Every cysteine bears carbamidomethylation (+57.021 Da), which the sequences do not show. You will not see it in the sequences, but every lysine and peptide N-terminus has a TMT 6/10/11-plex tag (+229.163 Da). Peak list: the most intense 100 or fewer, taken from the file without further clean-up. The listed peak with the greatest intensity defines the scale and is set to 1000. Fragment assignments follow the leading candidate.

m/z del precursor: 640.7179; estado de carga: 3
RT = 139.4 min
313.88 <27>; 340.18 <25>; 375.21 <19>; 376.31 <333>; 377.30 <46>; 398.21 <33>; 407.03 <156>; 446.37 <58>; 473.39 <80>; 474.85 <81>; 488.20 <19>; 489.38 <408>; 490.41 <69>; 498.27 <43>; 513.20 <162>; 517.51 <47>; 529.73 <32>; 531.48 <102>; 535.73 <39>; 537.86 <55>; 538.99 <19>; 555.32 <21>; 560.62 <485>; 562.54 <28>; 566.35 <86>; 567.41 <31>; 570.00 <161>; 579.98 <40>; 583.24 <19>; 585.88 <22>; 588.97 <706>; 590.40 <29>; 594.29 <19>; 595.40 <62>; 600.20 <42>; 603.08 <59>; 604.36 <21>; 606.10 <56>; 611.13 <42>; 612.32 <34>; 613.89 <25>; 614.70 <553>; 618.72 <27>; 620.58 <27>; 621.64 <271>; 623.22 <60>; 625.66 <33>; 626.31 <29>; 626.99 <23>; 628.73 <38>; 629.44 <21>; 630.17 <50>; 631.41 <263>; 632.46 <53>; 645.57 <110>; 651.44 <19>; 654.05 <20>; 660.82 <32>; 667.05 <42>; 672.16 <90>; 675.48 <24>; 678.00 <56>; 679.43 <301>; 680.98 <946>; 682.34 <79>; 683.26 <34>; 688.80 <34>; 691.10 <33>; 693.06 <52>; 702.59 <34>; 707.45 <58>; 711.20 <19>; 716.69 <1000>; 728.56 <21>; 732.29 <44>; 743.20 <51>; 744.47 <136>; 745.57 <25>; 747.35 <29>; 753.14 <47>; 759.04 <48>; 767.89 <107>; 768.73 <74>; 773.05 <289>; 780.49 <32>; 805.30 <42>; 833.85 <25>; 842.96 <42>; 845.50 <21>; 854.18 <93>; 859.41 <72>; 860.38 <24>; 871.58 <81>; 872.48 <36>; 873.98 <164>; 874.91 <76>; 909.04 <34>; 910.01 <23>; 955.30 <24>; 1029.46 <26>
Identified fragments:
m/z 376.31: y1 +K
m/z 489.38: y2 +L
m/z 560.62: y3 +A
m/z 631.41: y4 +A
m/z 744.47: y5 +L
m/z 621.64: y10(2+)
m/z 566.35: b3 +AQH
m/z 679.43: b4 +L
m/z 474.85: b7(2+) +PDG
m/z 531.48: b8(2+) +L
m/z 588.97: b9(2+) +D
m/z 645.57: b10(2+) +L
m/z 680.98: b11(2+) +A
m/z 716.69: b12(2+) +A
m/z 773.05: b13(2+) +L
m/z 672.16: b11-H2O(2+)
m/z 377.30: y1 13C
m/z 490.41: y2 13C
m/z 567.41: b3 13C
m/z 632.46: y4 13C
m/z 745.57: y5 13C
Proposed sequence: AQHLPDGLDLAALK
Estimated confidence: 0.99
Modified residues: only the fixed ones
Intensity explained: 59%
Source protein: von Willebrand factor A domain-containing protein 5B2 (VWA5B2, Q8N398)
Position in protein: 1200-1213
Order not fixed by the main ion series: A1-H3, P5-G7

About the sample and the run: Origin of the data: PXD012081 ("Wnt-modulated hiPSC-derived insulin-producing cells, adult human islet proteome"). The sample is from Homo sapiens. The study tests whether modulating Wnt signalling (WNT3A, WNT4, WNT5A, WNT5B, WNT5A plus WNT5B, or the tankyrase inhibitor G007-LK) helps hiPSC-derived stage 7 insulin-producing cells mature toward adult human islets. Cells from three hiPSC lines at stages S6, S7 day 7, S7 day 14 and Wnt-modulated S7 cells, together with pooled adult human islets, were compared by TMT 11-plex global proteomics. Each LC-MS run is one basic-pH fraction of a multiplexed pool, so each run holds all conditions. The sample: run type: fraction series; material: hiPSC-derived pancreatic endocrine cells and adult pancreatic islets (mixed in TMT pool); extract: basic pH reversed-phase peptide fraction. Peptides were generated by digestion with trypsin. Run on Orbitrap Fusion, fragmented with CID. Fragment m/z values are accurate only to about 0.5.